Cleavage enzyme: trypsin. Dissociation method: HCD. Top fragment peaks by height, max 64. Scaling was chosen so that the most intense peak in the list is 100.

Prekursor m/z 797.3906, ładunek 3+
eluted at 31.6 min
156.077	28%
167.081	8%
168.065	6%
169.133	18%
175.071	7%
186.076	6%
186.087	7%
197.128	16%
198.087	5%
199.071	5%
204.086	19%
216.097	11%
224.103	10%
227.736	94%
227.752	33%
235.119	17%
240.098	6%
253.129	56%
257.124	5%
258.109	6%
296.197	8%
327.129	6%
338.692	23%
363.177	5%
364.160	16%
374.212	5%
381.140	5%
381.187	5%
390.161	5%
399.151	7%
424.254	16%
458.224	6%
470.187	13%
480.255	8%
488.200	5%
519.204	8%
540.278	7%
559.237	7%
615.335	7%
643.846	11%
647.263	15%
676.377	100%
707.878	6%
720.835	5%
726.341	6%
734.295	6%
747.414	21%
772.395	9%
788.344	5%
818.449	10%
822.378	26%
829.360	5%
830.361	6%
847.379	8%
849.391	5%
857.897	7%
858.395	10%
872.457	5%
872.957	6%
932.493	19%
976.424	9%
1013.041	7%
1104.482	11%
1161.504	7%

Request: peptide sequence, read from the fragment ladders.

Given a precursor m/z of 797.3906 and a charge of 3+, the neutral mass equals 2389.150 Da.

y fragments, read from the C-terminus, starting with one water and one proton (19.018):
y1 156.077: +137.059 = H
y2 253.129: +97.052 = P
y3 381.187: +128.058 = Q
y4 480.255: +99.068 = V
y6 676.377: +196.122 = tentatively P + V, order unknown
y7 747.414: +71.037 = A
y8 818.449: +71.035 = A
y9 932.493: +114.044 = N
Remainder from the last y ion to MH+: 1457.66 = residues not identified by this step

With a proton (1.007) as the starting point, the b ladder from the N-terminus reads:
b2 175.071: +174.064 = maybe S + S
b4 390.161: +215.090 = tentatively N + T, or Q + S, order unknown
b5 519.204: +129.043 = E
b6 647.263: +128.059 = Q
b7 734.295: +87.032 = S
b8 847.379: +113.084 = L/I
b9 976.424: +129.045 = E
b10 1104.482: +128.058 = Q
b11 1161.504: +57.022 = G

b 1161.504 plus y 932.493 differs from the neutral mass plus two protons by 297.17 = residues not identified by this step

Partial sequence: <174.064><215.090>EQSLEQG<297.17>NAA<196.122>VQPH. Leu and Ile weigh the same, so both are written L.

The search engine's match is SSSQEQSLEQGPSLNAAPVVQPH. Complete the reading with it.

174.064: SS, 174.064 by calculation
215.090: SQ, 215.091 by calculation
297.17: PSL, 297.169 by calculation
196.122: PV, 196.121 by calculation
Peptide mass: 2389.151 Da (calculated).

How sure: 99%
Explained peaks: 156.077 (y1), 253.129 (y2), 381.187 (y3), 480.255 (y4), 676.377 (y6), 338.692 (y6^2), 747.414 (y7), 374.212 (y7^2), 818.449 (y8), 932.493 (y9), 615.335 (y12^2), 643.846 (y13^2), 707.878 (y14^2), 772.395 (y15^2), 872.457 (y17^2), 175.071 (b2), 390.161 (b4), 519.204 (b5), 647.263 (b6), 734.295 (b7), 847.379 (b8), 976.424 (b9), 1104.482 (b10), 1161.504 (b11), 235.119 (y2-18), 363.177 (y3-18), 364.160 (y3-17), 829.360 (b8-18), 169.133 (int PV-28), 186.087 (int QG), 197.128 (int PV), 198.087 (int SQ-18), 216.097 (int SQ), 240.098 (int QE-18), 257.124 (int NAA), 258.109 (int QE), 296.197 (int PVV), 424.254 (int PVVQ), 458.224 (int EQSL), 872.957 (y17^2 13C)